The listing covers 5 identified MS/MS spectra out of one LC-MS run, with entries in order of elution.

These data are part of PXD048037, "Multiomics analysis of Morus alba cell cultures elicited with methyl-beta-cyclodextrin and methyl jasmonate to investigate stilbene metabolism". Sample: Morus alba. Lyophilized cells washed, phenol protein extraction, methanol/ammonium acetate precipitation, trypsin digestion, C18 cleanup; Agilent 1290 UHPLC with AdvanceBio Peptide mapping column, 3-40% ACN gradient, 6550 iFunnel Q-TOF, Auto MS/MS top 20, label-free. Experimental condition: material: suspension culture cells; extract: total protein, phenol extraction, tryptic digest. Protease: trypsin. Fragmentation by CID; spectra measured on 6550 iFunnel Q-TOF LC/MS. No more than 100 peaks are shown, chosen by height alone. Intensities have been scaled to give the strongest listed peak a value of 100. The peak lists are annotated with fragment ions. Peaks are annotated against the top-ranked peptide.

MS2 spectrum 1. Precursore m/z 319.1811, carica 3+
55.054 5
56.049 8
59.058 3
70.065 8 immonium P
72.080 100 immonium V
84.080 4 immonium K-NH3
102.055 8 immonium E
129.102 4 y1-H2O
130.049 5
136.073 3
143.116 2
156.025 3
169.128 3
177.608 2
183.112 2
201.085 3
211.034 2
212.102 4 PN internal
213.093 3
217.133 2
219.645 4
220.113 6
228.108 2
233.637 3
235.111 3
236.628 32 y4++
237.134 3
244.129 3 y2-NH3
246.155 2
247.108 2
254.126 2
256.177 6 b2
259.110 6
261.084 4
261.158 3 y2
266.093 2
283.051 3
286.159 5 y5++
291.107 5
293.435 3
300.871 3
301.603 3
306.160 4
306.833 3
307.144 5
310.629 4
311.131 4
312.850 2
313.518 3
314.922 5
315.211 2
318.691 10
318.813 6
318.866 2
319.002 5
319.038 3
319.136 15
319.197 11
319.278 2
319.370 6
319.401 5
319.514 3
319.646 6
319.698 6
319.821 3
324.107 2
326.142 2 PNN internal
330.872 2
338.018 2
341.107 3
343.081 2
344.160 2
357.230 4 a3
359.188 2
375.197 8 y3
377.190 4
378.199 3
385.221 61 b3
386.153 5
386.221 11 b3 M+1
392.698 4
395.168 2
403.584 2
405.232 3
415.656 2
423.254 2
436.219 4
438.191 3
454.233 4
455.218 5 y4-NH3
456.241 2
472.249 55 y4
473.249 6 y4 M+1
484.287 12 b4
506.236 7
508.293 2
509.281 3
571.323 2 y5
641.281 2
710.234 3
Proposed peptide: RVEVPNNK - 0.95
Mods: none; Matched intensity: 54%; Order not shown by the fragments: R1-V2, N7-K8

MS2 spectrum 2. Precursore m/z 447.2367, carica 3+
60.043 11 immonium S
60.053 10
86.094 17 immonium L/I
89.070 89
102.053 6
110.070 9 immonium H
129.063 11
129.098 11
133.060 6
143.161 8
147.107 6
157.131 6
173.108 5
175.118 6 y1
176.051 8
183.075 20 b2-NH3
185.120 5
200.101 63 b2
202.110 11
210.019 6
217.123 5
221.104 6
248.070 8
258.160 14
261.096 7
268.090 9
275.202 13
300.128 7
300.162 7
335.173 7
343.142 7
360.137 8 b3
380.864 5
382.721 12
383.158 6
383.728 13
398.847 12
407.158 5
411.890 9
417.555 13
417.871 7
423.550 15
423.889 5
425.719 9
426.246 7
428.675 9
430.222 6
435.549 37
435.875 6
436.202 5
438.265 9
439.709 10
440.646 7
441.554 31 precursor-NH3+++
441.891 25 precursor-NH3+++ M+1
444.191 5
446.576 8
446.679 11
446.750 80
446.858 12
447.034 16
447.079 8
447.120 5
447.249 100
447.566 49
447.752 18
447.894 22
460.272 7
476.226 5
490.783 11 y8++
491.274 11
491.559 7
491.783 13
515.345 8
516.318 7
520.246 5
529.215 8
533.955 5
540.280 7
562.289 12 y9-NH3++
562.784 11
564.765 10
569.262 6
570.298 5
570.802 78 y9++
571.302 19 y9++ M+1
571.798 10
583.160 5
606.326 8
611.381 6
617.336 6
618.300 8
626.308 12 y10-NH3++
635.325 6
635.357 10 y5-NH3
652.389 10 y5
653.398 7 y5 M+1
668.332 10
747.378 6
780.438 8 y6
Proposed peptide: AQC(cam)SLQHQVIR - 0.95
Mods: carbamidomethylation on C3; Matched intensity: 26%; Order not shown by the fragments: A1-Q2, S4-L5, H7-I10

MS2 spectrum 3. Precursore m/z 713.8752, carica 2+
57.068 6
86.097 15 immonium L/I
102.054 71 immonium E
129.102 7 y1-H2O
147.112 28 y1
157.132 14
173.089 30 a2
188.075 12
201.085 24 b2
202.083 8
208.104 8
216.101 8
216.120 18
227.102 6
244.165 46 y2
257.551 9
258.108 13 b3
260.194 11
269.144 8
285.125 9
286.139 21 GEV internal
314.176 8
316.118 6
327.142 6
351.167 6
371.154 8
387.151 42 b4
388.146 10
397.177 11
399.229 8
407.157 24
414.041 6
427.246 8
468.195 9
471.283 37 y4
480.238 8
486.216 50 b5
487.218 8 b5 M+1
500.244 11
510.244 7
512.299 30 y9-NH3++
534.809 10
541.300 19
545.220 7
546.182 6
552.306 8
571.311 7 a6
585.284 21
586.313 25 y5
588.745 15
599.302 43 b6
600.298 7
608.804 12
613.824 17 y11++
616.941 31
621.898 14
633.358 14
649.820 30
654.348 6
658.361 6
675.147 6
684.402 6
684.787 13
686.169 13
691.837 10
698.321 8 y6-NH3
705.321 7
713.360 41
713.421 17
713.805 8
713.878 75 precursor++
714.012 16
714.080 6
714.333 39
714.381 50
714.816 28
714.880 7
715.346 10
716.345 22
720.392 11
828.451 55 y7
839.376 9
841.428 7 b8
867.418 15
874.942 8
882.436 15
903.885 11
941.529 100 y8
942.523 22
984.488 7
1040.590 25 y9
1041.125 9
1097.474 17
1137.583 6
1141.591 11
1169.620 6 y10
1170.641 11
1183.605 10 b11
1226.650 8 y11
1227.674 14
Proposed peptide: AEGEVILEDVQPK - 0.99
Mods: none; Matched intensity: 47%; Order not shown by the fragments: A1-E2, L7-E8, V10-Q11

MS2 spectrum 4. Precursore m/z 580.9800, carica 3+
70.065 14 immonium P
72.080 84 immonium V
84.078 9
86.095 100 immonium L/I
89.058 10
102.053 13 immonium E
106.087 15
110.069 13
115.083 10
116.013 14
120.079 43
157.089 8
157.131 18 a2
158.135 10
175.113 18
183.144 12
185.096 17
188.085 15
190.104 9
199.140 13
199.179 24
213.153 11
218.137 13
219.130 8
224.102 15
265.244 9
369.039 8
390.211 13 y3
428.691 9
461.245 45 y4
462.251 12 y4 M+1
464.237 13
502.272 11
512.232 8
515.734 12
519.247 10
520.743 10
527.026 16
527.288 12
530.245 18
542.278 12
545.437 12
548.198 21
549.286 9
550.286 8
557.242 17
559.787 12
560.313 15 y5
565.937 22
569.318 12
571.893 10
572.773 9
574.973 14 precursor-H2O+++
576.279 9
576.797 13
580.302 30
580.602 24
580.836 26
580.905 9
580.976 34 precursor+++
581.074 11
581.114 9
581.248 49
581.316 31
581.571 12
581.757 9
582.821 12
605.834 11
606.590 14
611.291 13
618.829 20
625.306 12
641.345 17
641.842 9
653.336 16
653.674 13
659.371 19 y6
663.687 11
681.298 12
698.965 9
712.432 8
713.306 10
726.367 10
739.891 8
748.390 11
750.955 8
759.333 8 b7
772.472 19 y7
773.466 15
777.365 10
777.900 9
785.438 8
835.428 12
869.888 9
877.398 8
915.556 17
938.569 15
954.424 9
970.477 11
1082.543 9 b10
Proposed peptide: ALENEMAPILVVATNR - 0.90
Mods: none; Matched intensity: 27%; Order not shown by the fragments: A1-A7, P8-I9, T14-R16

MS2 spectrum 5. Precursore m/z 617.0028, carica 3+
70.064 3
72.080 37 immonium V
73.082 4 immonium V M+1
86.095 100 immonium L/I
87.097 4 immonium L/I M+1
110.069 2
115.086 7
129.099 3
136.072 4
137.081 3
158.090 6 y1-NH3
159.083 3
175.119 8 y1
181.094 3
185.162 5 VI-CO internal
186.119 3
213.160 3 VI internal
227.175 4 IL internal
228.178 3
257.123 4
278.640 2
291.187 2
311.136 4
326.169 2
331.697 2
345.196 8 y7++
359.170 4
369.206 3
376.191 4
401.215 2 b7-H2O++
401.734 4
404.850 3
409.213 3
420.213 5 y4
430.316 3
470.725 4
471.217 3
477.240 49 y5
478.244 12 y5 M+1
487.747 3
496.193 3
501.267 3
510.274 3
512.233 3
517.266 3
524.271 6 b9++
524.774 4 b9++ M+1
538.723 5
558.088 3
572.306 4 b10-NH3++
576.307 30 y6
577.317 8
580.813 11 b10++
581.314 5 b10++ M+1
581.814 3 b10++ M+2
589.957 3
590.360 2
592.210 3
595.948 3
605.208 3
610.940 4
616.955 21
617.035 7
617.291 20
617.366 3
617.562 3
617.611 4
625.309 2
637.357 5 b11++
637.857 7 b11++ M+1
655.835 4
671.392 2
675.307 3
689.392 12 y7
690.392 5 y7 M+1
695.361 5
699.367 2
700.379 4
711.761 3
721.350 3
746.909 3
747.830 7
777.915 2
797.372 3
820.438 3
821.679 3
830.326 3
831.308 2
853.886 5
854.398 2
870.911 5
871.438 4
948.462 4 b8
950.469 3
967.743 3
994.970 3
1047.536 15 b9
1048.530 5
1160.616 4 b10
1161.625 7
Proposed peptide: LSFKDLDEVILVGGSTR - 0.90
Mods: none; Matched intensity: 56%; Order not shown by the fragments: L1-E8, G14-T16